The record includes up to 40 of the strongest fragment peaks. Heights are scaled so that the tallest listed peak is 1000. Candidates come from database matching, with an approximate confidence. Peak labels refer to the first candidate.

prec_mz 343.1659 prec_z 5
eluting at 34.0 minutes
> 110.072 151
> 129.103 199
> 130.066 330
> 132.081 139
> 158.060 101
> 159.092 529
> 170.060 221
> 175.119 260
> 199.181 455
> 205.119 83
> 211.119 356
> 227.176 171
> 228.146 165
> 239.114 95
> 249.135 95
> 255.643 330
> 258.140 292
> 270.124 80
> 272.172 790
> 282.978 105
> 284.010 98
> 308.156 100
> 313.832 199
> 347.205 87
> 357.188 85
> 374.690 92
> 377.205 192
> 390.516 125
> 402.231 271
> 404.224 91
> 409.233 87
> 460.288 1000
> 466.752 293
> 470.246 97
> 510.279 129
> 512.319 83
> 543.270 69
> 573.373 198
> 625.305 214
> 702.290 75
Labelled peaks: 175.119 [y1 +R], 272.172 [y2 +P], 409.233 [y3 +H], 205.119 [y3^2], 510.279 [y4 +T], 255.643 [y4^2], 625.305 [y5 +D], 377.205 [y6^2 +K], 470.246 [y7^2 +W], 313.832 [y7^3], 390.516 [y9^3 +DD], 228.146 [b2 +AR], 357.188 [b3 +E], 543.270 [b4 +W], 211.119 [b2-NH3], 239.114 [int TH], 110.072 [Imm-H], 159.092 [Imm-W]
Likeliest peptide: AREWDDWKDTHPR (0.99)
Chemical formula: C75H106N24O23 | Monoisotopic mass: 1710.7863 Da | Share of listed intensity explained: 46% | Bonds covered: 10 of 12 | Neutral mass: 1710.793 Da

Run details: Sample species: Homo sapiens. Protein cleavage by trypsin. Fragmentation technique: HCD.